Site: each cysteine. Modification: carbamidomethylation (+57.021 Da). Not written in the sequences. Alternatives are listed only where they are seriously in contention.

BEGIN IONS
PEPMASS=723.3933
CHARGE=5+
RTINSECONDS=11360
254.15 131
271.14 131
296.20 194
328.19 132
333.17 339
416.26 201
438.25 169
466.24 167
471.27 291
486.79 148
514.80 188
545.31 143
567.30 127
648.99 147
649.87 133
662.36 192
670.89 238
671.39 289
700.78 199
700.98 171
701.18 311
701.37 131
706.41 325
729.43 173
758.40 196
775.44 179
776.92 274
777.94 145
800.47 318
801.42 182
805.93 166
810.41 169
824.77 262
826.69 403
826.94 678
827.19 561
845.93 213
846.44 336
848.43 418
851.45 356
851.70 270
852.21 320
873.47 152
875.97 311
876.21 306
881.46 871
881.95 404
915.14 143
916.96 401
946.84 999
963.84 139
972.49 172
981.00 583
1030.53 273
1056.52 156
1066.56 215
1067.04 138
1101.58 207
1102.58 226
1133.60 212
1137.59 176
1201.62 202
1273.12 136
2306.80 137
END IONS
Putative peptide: not identified
Precursor neutral mass: 3611.930 Da

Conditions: Proteins were proteolysed with trypsin. Fragment spectra were generated by HCD and measured on Q Exactive HF.